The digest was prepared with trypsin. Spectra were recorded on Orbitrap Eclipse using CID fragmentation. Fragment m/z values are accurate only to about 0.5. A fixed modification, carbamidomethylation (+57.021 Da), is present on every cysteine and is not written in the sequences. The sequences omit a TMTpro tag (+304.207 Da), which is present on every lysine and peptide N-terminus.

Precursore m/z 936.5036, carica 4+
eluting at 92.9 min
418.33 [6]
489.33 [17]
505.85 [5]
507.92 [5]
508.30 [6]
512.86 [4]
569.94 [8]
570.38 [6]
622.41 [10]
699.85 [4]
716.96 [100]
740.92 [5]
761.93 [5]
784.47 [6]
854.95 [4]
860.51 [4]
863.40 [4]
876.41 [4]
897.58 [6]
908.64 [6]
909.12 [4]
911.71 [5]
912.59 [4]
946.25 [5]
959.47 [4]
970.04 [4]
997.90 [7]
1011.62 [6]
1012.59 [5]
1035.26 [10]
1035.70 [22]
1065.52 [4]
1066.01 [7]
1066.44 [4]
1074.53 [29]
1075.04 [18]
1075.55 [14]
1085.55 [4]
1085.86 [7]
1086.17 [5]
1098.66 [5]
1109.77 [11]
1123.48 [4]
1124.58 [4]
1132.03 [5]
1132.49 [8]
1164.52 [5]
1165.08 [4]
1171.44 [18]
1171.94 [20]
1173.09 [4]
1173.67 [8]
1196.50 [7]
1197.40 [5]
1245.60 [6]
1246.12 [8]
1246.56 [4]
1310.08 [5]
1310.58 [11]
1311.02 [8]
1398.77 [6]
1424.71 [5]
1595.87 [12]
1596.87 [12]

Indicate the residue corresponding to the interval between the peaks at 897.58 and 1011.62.
Between the peaks lies a gap of 114.04, matching asparagine (N), for which the residue mass is 114.04.

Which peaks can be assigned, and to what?
y9++ 512.86
y19++ 1074.53
y19+++ 716.96
y20++ +D 1132.03
y22++ +NL 1245.60
y23++ +E 1310.58
b1 +I 418.33
b2 +A 489.33
b5 +PPT 784.47
b6 +I 897.58
b7 +N 1011.62
b12 1595.87
b23++ 1424.71
b29+++ 1171.44
b12 isotope 1596.87

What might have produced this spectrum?
IAPPTINIENLDPEVDADIIRDEARPLPEGR
Chance of being right: 99%
Alternative assignments: n/a